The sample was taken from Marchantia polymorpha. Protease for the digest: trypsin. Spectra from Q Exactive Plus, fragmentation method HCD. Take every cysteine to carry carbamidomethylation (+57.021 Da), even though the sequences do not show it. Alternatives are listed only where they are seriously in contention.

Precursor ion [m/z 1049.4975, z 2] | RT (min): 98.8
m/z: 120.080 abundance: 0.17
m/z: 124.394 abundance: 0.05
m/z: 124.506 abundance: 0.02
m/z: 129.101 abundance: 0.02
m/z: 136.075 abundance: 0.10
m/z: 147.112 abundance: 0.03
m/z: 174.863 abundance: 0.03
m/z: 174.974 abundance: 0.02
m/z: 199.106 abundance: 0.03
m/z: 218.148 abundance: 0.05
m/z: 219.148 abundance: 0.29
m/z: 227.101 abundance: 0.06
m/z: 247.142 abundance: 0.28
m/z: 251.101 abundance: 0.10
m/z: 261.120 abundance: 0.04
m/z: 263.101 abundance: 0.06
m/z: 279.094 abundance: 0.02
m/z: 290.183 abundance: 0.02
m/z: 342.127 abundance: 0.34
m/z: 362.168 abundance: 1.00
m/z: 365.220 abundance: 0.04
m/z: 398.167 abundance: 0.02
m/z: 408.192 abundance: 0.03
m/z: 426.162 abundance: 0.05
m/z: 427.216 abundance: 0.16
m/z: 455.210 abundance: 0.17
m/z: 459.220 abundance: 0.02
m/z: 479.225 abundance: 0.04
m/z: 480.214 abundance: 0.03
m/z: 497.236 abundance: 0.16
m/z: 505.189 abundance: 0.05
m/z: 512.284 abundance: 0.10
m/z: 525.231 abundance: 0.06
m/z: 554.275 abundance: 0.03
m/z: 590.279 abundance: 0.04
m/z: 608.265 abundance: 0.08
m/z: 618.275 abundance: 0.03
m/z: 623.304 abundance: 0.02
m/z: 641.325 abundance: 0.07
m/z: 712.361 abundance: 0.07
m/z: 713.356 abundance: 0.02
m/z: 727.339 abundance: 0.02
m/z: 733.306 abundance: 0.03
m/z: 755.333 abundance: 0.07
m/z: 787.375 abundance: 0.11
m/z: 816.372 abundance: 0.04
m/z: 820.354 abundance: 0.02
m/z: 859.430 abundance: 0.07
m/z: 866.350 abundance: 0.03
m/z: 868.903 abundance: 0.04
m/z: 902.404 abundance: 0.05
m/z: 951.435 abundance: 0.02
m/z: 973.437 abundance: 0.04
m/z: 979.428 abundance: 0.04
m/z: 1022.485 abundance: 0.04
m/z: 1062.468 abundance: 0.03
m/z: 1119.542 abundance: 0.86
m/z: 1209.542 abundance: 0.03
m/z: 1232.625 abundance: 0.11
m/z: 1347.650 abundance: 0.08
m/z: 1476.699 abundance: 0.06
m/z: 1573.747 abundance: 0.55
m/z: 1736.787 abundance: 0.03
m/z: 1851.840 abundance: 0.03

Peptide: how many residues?
Residue count: 17.

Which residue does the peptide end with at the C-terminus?
K, lysine.

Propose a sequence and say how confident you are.
VFDYPEDIPYFAEFFAK 0.99

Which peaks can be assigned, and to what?
y1 147.112; y2 218.148; y4 512.284; y5 641.325; y6 712.361; y7 859.430; y8 1022.485; y9 1119.542; y10 1232.625; y11 1347.650; y12 1476.699; y13 1573.747; y13++ 787.375; y14++ 868.903; y15 1851.840; b2 247.142; b3 362.168; b4 525.231; b7 866.350; b8 979.428; y1-H2O 129.101; b6-H2O 733.306; a2 219.148; a4 497.236; a8 951.435; PE-CO internal 199.106; PE internal 227.101; DY-CO internal 251.101; YP internal 261.120; FD internal 263.101; DY internal 279.094; PED internal 342.127; FDY internal 426.162; PEDI internal 455.210; PYFA internal 479.225; DYPE internal 505.189; PYFAE internal 608.265; PYFAEF internal 755.333; imm(F) 120.080; imm(Y) 136.075

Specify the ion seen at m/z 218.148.
Ion: y2. m/z: 218.148. Corresponds to the last 2 residues (AK), charge 1+.